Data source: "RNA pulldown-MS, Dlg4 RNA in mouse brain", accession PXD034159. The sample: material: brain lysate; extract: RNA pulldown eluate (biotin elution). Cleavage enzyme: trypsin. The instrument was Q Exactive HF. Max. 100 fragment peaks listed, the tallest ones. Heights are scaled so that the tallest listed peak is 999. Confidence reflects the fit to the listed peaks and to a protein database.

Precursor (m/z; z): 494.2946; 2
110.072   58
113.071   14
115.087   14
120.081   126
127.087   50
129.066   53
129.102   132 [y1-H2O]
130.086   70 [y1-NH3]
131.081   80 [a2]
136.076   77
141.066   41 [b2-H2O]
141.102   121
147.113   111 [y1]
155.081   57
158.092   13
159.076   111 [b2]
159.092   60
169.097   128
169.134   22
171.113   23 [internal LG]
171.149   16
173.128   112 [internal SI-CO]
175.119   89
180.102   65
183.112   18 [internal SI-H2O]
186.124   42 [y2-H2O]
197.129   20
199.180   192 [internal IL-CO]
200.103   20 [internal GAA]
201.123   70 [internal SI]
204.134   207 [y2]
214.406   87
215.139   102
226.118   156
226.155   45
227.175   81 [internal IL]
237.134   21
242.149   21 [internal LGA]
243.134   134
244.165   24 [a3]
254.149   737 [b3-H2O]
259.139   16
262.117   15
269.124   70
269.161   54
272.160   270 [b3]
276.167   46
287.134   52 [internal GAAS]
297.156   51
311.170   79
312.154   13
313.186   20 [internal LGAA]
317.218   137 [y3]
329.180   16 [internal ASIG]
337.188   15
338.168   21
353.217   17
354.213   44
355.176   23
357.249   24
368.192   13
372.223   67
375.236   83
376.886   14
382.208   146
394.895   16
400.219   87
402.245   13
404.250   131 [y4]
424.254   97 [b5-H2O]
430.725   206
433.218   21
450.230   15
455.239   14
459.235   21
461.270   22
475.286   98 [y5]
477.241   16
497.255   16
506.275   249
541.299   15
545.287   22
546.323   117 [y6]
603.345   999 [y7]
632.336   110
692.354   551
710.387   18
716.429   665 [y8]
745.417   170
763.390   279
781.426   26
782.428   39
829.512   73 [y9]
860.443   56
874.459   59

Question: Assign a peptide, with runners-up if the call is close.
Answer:
- ASILGAASIGK [99%]
Further peaks fit a co-eluting peptide: AGPAWMVTR, 2+, precursor 494.76. Ions: b2 = 129.07 | y1 = 175.12 | b3 = 226.12 | y2 = 276.17 | b4 = 297.16 | y3 = 375.24 | y4 = 506.28 | y5 = 692.35 | y6 = 763.39 | y7 = 860.44